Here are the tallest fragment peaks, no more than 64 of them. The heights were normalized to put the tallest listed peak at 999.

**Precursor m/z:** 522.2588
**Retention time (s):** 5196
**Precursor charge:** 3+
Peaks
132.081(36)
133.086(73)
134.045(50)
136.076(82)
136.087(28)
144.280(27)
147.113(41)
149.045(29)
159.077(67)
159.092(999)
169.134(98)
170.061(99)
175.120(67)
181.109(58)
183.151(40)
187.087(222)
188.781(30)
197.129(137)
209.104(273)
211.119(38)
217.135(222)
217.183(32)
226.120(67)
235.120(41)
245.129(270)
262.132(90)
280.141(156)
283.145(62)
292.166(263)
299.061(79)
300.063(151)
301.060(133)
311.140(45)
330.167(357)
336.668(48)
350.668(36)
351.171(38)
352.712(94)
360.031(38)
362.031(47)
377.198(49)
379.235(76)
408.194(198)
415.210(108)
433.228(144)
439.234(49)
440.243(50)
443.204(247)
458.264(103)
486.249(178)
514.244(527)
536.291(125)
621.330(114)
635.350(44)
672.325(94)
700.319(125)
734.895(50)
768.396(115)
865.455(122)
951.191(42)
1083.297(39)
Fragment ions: 134.045 = y_1; 330.167 = y_3; 458.264 = y_4; 621.330 = y_5; 768.396 = y_6; 865.455 = y_7; 433.228 = y_7++; 209.104 = b_2; 280.141 = b_3; 443.204 = b_4; 514.244 = b_5; 700.319 = b_6; 350.668 = b_6++; 262.132 = b_3-H2O; 181.109 = a_2; 415.210 = a_4; 486.249 = a_5; 672.325 = a_6; 169.134 = internal PV-CO; 197.129 = internal PV; 217.135 = internal PF-CO; 245.129 = internal PF; 283.145 = internal FY-CO; 292.166 = internal YK; 311.140 = internal FY; 408.194 = internal PFY; 439.234 = internal FYK; 536.291 = internal PFYK; 136.076 = imm(Y); 159.092 = imm(W)
Ranked matches:
1) HAAYAWPFYKPVD (0.99)
Modifications: none; Molecular formula: C78H101N17O18; Calculated monoisotopic mass: 1563.7510 Da; Precursor mass error: +2.2 ppm; Intensity explained: 74%; Cleavage: one end was not made by the enzyme; Residues whose order the peaks leave open: H1-A2, P11-V12

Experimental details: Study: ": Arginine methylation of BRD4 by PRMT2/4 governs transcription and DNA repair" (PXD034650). The sample comes from Homo sapiens. The study asks how PRMT2/4-mediated arginine methylation regulates BRD4 in transcription and DNA repair. Myc-BRD4 expressed in HEK293T cells was immunoprecipitated, gel-separated and digested to map arginine methylation sites by LC-MS/MS. Conditions of this sample: strain: HEK293T; material: Myc-BRD4 immunoprecipitate gel band; genotype: overexpression of Myc-BRD4. Enzyme: trypsin. The instrument in this experiment was Orbitrap Fusion Lumos; ions were fragmented by HCD.